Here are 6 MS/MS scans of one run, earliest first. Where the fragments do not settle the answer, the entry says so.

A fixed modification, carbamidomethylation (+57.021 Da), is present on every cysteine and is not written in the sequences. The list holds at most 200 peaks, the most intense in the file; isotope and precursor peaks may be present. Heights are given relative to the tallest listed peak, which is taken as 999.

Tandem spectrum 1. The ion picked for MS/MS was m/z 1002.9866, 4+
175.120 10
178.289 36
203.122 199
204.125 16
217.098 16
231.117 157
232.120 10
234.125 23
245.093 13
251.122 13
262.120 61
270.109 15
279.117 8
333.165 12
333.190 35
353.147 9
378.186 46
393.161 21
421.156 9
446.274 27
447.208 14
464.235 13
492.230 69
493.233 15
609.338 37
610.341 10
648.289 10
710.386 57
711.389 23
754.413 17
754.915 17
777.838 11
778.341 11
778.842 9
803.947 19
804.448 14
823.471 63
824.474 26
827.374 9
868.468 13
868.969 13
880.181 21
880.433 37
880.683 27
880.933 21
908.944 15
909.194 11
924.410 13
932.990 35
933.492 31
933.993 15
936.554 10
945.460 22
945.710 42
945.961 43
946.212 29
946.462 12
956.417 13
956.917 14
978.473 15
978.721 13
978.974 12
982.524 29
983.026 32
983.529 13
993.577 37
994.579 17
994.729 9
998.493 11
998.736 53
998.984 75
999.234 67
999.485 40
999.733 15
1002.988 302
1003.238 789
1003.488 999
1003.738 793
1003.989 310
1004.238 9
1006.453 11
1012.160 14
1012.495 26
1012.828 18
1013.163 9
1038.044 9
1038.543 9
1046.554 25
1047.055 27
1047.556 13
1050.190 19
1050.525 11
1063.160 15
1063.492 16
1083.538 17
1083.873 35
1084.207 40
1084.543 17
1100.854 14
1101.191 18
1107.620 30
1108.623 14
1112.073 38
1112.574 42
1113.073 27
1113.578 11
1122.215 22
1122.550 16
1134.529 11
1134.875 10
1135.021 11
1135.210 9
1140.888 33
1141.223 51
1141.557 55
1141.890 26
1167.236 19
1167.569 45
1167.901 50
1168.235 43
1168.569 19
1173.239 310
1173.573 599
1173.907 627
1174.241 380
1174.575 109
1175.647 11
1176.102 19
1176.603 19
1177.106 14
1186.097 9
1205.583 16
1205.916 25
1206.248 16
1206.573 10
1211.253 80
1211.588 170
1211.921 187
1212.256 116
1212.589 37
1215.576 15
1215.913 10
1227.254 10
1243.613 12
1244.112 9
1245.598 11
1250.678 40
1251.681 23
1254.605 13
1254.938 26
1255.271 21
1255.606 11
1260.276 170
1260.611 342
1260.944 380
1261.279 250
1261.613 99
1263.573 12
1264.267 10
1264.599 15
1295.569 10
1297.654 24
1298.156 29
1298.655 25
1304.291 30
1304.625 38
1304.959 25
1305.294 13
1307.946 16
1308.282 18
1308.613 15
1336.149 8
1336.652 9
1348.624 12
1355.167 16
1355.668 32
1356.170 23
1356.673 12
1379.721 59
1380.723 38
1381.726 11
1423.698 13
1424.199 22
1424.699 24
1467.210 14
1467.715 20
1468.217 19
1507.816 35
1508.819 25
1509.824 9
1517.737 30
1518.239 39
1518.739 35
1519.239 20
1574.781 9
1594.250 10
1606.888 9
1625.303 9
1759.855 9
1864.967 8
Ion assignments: 175.120 = y(1) | 333.190 = y(3) | 446.274 = y(4) | 609.338 = y(5) | 710.386 = y(6) | 823.471 = y(7) | 936.554 = y(8) | 993.577 = y(9) | 1107.620 = y(10) | 1250.678 = y(11) | 1379.721 = y(12) | 1507.816 = y(13) | 754.413 = y(13)^2 | 1606.888 = y(14) | 803.947 = y(14)^2 | 868.468 = y(15)^2 | 1864.967 = y(16) | 932.990 = y(16)^2 | 982.524 = y(17)^2 | 1046.554 = y(18)^2 | 1112.073 = y(19)^2 | 1176.102 = y(20)^2 | 1297.654 = y(22)^2 | 1355.167 = y(23)^2 | 1423.698 = y(24)^2 | 1467.210 = y(25)^2 | 978.473 = y(25)^3 | 1517.737 = y(26)^2 | 1012.160 = y(26)^3 | 1083.538 = y(28)^3 | 1140.888 = y(30)^3 | 1173.239 = y(31)^3 | 1211.253 = y(32)^3 | 1260.276 = y(33)^3 | 945.460 = y(33)^4 | 231.117 = b(2) | 378.186 = b(3) | 492.230 = b(4) | 1038.044 = y(18)-17^2 | 203.122 = a(2) | 464.235 = a(4) | 998.493 = p-18^4 | 998.736 = p-17^4 | 1002.988 = p^4 | 234.125 = int FN-28 | 251.122 = int MF-28 | 262.120 = int FN | 270.109 = int PGD | 279.117 = int MF | 393.161 = int MFN | 204.125 = a(2)+i | 232.120 = b(2)+i | 493.233 = b(4)+i | 610.341 = y(5)+i | 711.389 = y(6)+i | 754.915 = y(13)^2+i | 804.448 = y(14)^2+i | 824.474 = y(7)+i | 868.969 = y(15)^2+i | 933.492 = y(16)^2+i | 933.993 = y(16)^2+2i | 945.710 = y(33)^4+i | 945.961 = y(33)^4+2i | 946.212 = y(33)^4+3i | 983.026 = y(17)^2+i | 983.529 = y(17)^2+2i | 994.579 = y(9)+i | 998.984 = p-17^4+i | 999.234 = p-17^4+2i | 999.485 = p-17^4+3i | 1003.238 = p^4+i | 1003.488 = p^4+2i | 1003.738 = p^4+3i | 1012.495 = y(26)^3+i | 1012.828 = y(26)^3+2i | 1013.163 = y(26)^3+3i | 1038.543 = y(18)-17^2+i | 1047.055 = y(18)^2+i | 1047.556 = y(18)^2+2i | 1083.873 = y(28)^3+i | 1084.207 = y(28)^3+2i | 1084.543 = y(28)^3+3i | 1108.623 = y(10)+i | 1112.574 = y(19)^2+i | 1113.073 = y(19)^2+2i | 1113.578 = y(19)^2+3i | 1141.223 = y(30)^3+i | 1141.557 = y(30)^3+2i | 1141.890 = y(30)^3+3i | 1173.573 = y(31)^3+i | 1173.907 = y(31)^3+2i | 1174.241 = y(31)^3+3i | 1176.603 = y(20)^2+i | 1177.106 = y(20)^2+2i | 1211.588 = y(32)^3+i | 1211.921 = y(32)^3+2i | 1212.256 = y(32)^3+3i | 1251.681 = y(11)+i | 1260.611 = y(33)^3+i | 1260.944 = y(33)^3+2i | 1261.279 = y(33)^3+3i | 1298.156 = y(22)^2+i | 1298.655 = y(22)^2+2i | 1355.668 = y(23)^2+i | 1356.170 = y(23)^2+2i | 1356.673 = y(23)^2+3i | 1380.723 = y(12)+i | 1381.726 = y(12)+2i | 1424.199 = y(24)^2+i | 1424.699 = y(24)^2+2i | 1467.715 = y(25)^2+i | 1468.217 = y(25)^2+2i | 1508.819 = y(13)+i | 1509.824 = y(13)+2i | 1518.239 = y(26)^2+i | 1518.739 = y(26)^2+2i | 1519.239 = y(26)^2+3i
Possible peptides:
- VMFNPGDTITSHDGWQMQVEEVKEE(+14.02)NGLLTYIGTR (confidence 85%)

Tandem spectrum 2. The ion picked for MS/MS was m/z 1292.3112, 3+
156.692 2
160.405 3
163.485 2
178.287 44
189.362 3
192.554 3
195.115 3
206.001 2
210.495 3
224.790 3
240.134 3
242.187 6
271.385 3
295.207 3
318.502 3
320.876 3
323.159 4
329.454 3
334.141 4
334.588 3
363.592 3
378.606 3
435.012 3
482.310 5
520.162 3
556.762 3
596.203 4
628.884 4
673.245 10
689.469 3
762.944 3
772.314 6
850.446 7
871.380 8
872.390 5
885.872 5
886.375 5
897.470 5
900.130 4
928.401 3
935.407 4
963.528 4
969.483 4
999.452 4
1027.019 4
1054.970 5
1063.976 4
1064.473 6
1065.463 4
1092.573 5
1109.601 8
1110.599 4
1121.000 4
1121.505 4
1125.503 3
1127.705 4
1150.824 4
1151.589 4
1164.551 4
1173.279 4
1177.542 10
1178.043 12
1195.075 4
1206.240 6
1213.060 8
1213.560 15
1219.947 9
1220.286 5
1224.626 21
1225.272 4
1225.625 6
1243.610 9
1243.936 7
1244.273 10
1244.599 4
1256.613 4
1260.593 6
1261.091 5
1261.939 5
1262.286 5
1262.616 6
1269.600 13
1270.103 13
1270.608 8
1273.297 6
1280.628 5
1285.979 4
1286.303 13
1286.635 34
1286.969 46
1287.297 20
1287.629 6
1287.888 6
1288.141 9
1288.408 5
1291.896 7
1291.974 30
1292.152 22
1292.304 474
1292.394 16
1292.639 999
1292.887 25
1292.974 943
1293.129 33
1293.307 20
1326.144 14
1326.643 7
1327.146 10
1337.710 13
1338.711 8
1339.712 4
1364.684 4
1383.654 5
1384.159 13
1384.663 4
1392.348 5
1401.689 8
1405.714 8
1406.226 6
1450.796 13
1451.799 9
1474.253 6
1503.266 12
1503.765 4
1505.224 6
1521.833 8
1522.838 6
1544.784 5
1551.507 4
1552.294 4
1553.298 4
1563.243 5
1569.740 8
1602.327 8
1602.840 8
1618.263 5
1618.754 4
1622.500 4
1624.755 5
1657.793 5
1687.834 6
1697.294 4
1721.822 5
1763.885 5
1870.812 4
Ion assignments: -
Possible peptides: no confident match

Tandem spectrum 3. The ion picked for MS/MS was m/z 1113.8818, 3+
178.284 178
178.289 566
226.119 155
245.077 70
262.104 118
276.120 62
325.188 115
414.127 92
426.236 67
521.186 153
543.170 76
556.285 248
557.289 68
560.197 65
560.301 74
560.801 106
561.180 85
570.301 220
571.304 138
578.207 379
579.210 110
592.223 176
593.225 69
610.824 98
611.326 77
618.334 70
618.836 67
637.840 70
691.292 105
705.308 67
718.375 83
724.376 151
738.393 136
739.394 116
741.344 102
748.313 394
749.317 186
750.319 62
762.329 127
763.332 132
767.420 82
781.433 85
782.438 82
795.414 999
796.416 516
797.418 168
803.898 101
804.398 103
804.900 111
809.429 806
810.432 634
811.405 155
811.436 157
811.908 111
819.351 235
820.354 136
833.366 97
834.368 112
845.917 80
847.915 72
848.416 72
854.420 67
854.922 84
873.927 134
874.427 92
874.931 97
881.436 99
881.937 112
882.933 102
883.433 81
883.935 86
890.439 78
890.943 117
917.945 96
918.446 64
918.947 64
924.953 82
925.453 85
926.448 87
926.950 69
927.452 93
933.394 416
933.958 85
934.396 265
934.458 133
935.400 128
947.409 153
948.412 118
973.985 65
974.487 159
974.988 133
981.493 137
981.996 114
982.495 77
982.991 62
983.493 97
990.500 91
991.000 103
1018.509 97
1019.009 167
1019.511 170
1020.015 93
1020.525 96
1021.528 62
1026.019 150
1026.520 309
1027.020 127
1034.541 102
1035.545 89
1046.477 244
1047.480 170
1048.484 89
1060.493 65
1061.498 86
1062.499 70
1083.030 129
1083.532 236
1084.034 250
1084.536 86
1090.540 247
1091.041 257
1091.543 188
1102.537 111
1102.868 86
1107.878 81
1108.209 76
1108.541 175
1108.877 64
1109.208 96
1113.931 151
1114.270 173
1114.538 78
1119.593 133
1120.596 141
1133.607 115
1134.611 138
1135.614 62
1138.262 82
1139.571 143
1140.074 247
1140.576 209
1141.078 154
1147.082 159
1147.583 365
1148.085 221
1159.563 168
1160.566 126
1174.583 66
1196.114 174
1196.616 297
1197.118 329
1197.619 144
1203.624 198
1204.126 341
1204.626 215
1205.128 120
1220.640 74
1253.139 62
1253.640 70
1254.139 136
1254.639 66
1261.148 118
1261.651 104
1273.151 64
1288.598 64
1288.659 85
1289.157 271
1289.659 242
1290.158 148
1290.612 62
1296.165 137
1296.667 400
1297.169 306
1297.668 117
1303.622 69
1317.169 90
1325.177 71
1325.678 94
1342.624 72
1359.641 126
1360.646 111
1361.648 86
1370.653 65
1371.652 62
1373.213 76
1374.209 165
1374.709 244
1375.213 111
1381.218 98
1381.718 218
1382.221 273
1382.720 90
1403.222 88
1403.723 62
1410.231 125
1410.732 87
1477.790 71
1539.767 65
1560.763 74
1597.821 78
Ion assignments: -
Possible peptides: unidentified

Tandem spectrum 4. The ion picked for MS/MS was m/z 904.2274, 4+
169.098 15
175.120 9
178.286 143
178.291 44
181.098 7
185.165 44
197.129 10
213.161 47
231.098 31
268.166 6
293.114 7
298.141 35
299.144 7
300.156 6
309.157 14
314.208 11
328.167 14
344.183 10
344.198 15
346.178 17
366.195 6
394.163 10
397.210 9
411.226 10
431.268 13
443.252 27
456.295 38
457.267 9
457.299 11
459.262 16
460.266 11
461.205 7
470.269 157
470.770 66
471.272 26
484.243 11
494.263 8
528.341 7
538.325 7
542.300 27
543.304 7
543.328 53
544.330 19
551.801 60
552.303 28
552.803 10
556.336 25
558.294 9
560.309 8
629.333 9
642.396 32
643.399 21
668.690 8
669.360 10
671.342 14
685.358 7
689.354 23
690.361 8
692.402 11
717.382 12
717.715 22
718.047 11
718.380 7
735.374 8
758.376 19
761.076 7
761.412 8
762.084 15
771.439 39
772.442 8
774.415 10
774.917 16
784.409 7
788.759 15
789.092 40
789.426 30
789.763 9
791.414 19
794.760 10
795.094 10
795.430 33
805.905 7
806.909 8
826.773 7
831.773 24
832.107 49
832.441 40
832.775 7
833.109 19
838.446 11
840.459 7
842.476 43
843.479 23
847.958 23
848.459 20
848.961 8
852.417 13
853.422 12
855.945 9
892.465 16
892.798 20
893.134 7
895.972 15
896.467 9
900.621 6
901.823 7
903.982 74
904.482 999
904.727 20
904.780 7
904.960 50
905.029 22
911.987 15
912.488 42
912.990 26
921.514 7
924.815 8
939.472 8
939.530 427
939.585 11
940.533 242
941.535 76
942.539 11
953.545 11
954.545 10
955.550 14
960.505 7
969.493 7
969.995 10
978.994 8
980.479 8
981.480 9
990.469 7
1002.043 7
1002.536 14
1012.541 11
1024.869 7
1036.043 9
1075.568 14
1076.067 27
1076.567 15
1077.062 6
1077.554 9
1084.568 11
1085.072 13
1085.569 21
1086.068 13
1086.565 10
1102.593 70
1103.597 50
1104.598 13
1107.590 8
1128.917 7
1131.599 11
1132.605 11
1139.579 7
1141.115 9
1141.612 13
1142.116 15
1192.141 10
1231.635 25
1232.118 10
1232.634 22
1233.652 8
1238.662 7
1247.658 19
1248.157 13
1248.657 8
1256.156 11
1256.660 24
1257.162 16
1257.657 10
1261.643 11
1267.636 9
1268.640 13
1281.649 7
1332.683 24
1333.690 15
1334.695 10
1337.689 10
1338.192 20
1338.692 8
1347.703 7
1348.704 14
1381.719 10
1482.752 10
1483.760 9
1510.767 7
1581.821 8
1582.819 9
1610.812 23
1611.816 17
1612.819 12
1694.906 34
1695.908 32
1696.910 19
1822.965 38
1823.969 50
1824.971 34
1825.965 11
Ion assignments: 175.120 = y(1) | 456.295 = y(4) | 543.328 = y(5) | 642.396 = y(6) | 771.439 = y(7) | 842.476 = y(8) | 939.530 = y(9) | 470.269 = y(9)^2 | 1102.593 = y(10) | 551.801 = y(10)^2 | 1231.635 = y(11) | 1332.683 = y(12) | 895.972 = y(16)^2 | 213.161 = b(2) | 314.208 = b(3) | 443.252 = b(4) | 556.336 = b(5) | 1131.599 = b(10) | 1581.821 = b(14) | 791.414 = b(14)^2 | 1694.906 = b(15) | 847.958 = b(15)^2 | 1822.965 = b(16) | 911.987 = b(16)^2 | 960.505 = b(17)^2 | 1084.568 = b(19)^2 | 1141.115 = b(20)^2 | 1256.156 = b(22)^2 | 1337.689 = b(23)^2 | 921.514 = y(9)-18 | 1085.569 = y(10)-17 | 838.446 = y(15)-18^2 | 538.325 = b(5)-18 | 1075.568 = b(19)-18^2 | 1076.067 = b(19)-17^2 | 185.165 = a(2) | 528.341 = a(5) | 1103.597 = a(10) | 903.982 = p^4 | 169.098 = int PA | 231.098 = int TE | 293.114 = int EY | 298.141 = int PAE | 300.156 = int EVA | 328.167 = int PTF-18 | 344.183 = int TEI | 346.178 = int PTF | 394.163 = int TEY | 397.210 = int PAEV | 459.262 = int PTFI | 461.205 = int EYPA | 484.243 = int PAEVS | 560.309 = int PTFIT | 689.354 = int PTFITE | 299.144 = int PAE+i | 457.299 = y(4)+i | 470.770 = y(9)^2+i | 471.272 = y(9)^2+2i | 544.330 = y(5)+i | 552.303 = y(10)^2+i | 552.803 = y(10)^2+2i | 643.399 = y(6)+i | 690.361 = int PTFITE+i | 772.442 = y(7)+i | 843.479 = y(8)+i | 848.459 = b(15)^2+i | 848.961 = b(15)^2+2i | 896.467 = y(16)^2+i | 912.488 = b(16)^2+i | 912.990 = b(16)^2+2i | 940.533 = y(9)+i | 941.535 = y(9)+2i | 942.539 = y(9)+3i | 1076.567 = b(19)-17^2+i | 1077.062 = b(19)-17^2+2i | 1085.072 = b(19)^2+i | 1086.565 = y(10)-17+i | 1104.598 = a(10)+i | 1132.605 = b(10)+i | 1141.612 = b(20)^2+i | 1142.116 = b(20)^2+2i | 1232.634 = y(11)+i | 1256.660 = b(22)^2+i | 1257.162 = b(22)^2+2i | 1257.657 = b(22)^2+3i | 1333.690 = y(12)+i | 1334.695 = y(12)+2i | 1338.192 = b(23)^2+i | 1338.692 = b(23)^2+2i | 1582.819 = b(14)+i | 1695.908 = b(15)+i | 1696.910 = b(15)+2i | 1823.969 = b(16)+i | 1824.971 = b(16)+2i | 1825.965 = b(16)+3i
Possible peptides:
- IVTEIFEEVAEAHLIQPTFITEYPAEVSPLAR via the M+1 peak (confidence 90%)

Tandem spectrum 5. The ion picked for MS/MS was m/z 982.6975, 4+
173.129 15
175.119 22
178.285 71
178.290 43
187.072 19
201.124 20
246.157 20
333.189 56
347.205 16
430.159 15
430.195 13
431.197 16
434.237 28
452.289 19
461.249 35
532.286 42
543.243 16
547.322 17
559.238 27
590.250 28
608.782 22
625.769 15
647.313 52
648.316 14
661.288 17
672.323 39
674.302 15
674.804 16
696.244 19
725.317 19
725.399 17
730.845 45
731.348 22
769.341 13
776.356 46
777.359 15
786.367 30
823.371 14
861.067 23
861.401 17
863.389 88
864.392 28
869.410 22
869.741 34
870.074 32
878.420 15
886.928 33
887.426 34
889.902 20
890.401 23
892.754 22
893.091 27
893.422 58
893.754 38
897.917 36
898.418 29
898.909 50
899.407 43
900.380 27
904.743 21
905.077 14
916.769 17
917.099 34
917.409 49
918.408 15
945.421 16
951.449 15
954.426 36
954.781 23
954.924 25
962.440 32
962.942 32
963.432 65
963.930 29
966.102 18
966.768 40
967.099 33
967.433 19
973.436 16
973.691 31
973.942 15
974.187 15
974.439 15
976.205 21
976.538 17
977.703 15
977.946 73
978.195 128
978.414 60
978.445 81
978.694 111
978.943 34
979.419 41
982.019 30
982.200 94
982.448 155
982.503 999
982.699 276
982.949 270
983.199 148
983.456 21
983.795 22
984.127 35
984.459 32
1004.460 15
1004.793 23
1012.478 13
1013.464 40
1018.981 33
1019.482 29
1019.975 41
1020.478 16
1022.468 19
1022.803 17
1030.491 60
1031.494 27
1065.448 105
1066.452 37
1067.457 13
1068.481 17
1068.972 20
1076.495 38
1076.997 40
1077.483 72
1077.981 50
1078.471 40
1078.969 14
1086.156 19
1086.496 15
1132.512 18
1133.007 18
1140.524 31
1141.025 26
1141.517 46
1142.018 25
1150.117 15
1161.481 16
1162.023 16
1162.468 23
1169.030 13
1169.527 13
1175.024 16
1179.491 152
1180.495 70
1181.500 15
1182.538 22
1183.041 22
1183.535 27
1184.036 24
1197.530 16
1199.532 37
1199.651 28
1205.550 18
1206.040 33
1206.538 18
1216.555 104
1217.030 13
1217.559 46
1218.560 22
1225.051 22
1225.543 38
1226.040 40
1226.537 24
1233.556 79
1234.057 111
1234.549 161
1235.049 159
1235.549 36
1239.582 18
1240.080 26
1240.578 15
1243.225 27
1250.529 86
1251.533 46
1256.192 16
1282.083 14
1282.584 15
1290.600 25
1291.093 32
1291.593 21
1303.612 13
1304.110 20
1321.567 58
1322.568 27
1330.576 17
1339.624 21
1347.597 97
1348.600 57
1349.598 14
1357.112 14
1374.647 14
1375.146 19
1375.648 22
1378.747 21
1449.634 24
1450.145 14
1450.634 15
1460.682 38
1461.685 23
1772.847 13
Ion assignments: 175.119 = y(1) | 246.157 = y(2) | 333.189 = y(3) | 461.249 = y(4) | 532.286 = y(5) | 647.313 = y(6) | 776.356 = y(7) | 863.389 = y(8) | 978.414 = y(9) | 1065.448 = y(10) | 1179.491 = y(11) | 590.250 = y(11)^2 | 1250.529 = y(12) | 625.769 = y(12)^2 | 1321.567 = y(13) | 661.288 = y(13)^2 | 1449.634 = y(14) | 725.317 = y(14)^2 | 1772.847 = y(17) | 886.928 = y(17)^2 | 963.432 = y(18)^2 | 1019.975 = y(19)^2 | 1077.483 = y(20)^2 | 1141.517 = y(21)^2 | 1206.040 = y(22)^2 | 201.124 = b(2) | 430.195 = b(4) | 559.238 = b(5) | 672.323 = b(6) | 786.367 = b(7) | 917.409 = b(8) | 1030.491 = b(9) | 1216.555 = b(11) | 1347.597 = b(12) | 1460.682 = b(13) | 1161.481 = y(11)-18 | 1162.468 = y(11)-17 | 878.420 = y(17)-17^2 | 954.426 = y(18)-18^2 | 1068.481 = y(20)-18^2 | 1132.512 = y(21)-18^2 | 1197.530 = y(22)-17^2 | 1225.543 = y(23)-18^2 | 1282.083 = y(24)-18^2 | 769.341 = b(7)-17 | 900.380 = b(8)-17 | 1012.478 = b(9)-18 | 1013.464 = b(9)-17 | 1199.532 = b(11)-17 | 1330.576 = b(12)-17 | 173.129 = a(2) | 978.195 = p-18^4 | 982.699 = p^4 | 187.072 = int GE | 430.159 = int GEQD | 431.197 = int MLGE | 452.289 = int PLLQ | 648.316 = y(6)+i | 777.359 = y(7)+i | 864.392 = y(8)+i | 887.426 = y(17)^2+i | 918.408 = b(8)+i | 954.924 = y(18)-18^2+i | 963.930 = y(18)^2+i | 978.445 = p-18^4+i | 978.694 = p-18^4+2i | 978.943 = p-18^4+3i | 982.949 = p^4+i | 983.199 = p^4+2i | 983.456 = p^4+3i | 1020.478 = y(19)^2+i | 1031.494 = b(9)+i | 1066.452 = y(10)+i | 1067.457 = y(10)+2i | 1077.981 = y(20)^2+i | 1133.007 = y(21)-18^2+i | 1142.018 = y(21)^2+i | 1180.495 = y(11)+i | 1181.500 = y(11)+2i | 1206.538 = y(22)^2+i | 1217.559 = b(11)+i | 1218.560 = b(11)+2i | 1226.040 = y(23)-18^2+i | 1226.537 = y(23)-18^2+2i | 1251.533 = y(12)+i | 1282.584 = y(24)-18^2+i | 1322.568 = y(13)+i | 1348.600 = b(12)+i | 1349.598 = b(12)+2i | 1450.634 = y(14)+i | 1461.685 = b(13)+i
Possible peptides:
- LSNDELNMLGEMIGEQDIEPLLQAANSDSEDAQSAR + an aluminium ion in place of three protons (+23.958 Da) (site open) (confidence 90%)

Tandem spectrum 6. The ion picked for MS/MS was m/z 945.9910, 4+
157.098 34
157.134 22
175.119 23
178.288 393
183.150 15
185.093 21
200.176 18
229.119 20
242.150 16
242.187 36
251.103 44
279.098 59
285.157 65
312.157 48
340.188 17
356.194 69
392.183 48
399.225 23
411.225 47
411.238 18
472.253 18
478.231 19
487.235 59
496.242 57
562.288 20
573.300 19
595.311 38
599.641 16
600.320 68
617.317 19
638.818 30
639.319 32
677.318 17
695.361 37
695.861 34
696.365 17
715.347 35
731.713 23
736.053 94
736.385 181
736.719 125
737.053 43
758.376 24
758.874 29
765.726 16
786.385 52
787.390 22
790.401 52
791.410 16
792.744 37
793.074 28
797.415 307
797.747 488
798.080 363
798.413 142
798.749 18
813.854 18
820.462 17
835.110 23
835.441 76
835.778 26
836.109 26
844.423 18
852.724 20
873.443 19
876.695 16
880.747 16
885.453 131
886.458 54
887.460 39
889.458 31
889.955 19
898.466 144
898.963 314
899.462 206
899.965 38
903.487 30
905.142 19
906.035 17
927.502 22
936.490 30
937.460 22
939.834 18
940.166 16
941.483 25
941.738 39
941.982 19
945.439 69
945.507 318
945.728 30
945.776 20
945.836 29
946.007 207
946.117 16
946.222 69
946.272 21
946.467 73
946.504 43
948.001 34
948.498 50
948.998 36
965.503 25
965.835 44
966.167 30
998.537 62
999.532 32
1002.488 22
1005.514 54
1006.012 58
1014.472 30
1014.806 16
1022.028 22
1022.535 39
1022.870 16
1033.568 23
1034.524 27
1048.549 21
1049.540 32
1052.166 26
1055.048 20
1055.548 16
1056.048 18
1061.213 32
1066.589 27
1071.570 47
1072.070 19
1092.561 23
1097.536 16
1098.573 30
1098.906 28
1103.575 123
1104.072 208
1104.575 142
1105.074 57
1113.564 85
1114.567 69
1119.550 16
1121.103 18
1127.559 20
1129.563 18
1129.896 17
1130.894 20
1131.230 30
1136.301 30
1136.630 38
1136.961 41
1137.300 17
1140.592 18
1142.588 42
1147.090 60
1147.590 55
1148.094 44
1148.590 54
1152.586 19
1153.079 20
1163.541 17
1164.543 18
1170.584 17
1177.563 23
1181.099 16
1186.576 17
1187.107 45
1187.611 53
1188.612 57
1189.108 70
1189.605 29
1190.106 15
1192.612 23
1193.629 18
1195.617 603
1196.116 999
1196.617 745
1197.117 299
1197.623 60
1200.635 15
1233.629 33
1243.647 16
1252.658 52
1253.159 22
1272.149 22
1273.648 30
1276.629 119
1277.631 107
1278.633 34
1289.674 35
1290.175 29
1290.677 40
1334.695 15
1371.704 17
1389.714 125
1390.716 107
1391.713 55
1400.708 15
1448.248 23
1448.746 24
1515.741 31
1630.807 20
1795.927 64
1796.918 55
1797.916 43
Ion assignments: 175.119 = y(1) | 472.253 = y(4) | 573.300 = y(5) | 873.443 = y(8) | 562.288 = y(16)^3 | 1061.213 = y(30)^3 | 1142.588 = y(32)^3 | 157.098 = b(2) | 285.157 = b(3) | 356.194 = b(4) | 487.235 = b(5) | 600.320 = b(6) | 715.347 = b(7) | 786.385 = b(8) | 885.453 = b(9) | 998.537 = b(10) | 1113.564 = b(11) | 1276.629 = b(12) | 1389.714 = b(13) | 1371.704 = b(13)-18 | 941.483 = p-18^4 | 787.390 = b(8)+i | 886.458 = b(9)+i | 887.460 = b(9)+2i | 941.738 = p-18^4+i | 941.982 = p-18^4+2i | 999.532 = b(10)+i | 1114.567 = b(11)+i | 1277.631 = b(12)+i | 1278.633 = b(12)+2i | 1390.716 = b(13)+i | 1391.713 = b(13)+2i
Possible peptides:
- GVQAMLDAVIDYLP(+15.99)SPVDVPAINGILDDGKDTPAER (confidence 10%)
- GVQAMLDAVIDYLPSPVDVP(+15.99)AINGILDDGKDTPAER (confidence 10%)
- GVQAMLDAVIDYLPSP(+15.99)VDVPAINGILDDGKDTPAER (confidence 10%)
The site of the modification is ambiguous.

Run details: Sample organism: Escherichia coli. Sample conditions: fraction: peptide SEC fraction 5. Proteolytic enzyme: trypsin. Note that the data were acquired on Orbitrap Fusion Lumos with HCD fragmentation.